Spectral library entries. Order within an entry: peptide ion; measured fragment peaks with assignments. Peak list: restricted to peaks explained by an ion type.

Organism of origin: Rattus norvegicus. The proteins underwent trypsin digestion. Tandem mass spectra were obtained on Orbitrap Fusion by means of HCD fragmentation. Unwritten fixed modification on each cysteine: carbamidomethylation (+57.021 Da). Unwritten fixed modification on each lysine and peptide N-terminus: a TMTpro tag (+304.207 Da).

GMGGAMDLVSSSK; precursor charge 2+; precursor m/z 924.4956
1136.58 : 0.17 = b9, 1038.51 : 0.33 = b8 isotope, 1037.51 : 0.32 = b8, 811.48 : 0.15 = y5, 809.40 : 0.14 = b6, 735.37 : 0.31 = y12-NH3++, 712.42 : 0.56 = y4, 678.36 : 0.31 = b5
650.36 : 0.18 = a5, 625.38 : 0.38 = y3, 607.32 : 0.20 = b4, 550.30 : 0.16 = b3, 538.35 : 0.34 = y2, 493.28 : 0.33 = b2, 465.28 : 0.14 = a2, 451.32 : 1.00 = y1
362.24 : 0.50 = b1, 334.24 : 0.11 = a1, 305.21 : 0.77 = intact tag
Est. probability: 0.99